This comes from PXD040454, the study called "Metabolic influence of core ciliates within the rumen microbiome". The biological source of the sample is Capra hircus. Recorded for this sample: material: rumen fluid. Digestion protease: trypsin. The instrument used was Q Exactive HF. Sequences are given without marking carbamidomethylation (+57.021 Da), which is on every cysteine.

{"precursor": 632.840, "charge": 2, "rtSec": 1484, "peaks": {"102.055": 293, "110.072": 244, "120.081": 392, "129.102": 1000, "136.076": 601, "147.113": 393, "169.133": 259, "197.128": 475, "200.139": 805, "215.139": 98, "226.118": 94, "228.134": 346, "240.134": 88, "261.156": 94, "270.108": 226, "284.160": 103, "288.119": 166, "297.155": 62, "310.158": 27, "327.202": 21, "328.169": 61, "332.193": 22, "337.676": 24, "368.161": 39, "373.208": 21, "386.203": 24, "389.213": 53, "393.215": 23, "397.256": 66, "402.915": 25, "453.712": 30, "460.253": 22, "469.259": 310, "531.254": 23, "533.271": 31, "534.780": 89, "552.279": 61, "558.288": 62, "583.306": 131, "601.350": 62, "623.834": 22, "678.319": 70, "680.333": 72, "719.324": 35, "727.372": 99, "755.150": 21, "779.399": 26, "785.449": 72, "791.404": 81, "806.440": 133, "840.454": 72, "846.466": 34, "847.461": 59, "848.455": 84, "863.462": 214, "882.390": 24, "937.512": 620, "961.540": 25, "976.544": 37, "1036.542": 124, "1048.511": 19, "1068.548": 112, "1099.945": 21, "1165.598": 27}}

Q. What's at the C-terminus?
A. K (lysine).

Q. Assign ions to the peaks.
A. 147.113: y_1 +K, 397.256: y_3 +HL, 727.372: y_6 +NSE, 840.454: y_7 +L, 937.512: y_8 +P, 469.259: y_8²⁺, 1068.548: y_9 +M, 534.780: y_9²⁺, 1165.598: y_10 +P, 583.306: y_10²⁺, 197.128: b_2 +VP, 328.169: b_3 +M, 129.102: y_1-H2O, 460.253: y_8-H2O²⁺, 310.158: b_3-H2O, 169.133: a_2, 623.834: prec-H2O²⁺, 678.319: internal PLNSEH, 102.055: E immonium, 110.072: H immonium

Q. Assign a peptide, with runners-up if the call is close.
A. VPMPLNSEHLK
Estimated confidence: 0.99

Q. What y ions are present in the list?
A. y1, y3, y6, y7, y8, y9 and y10.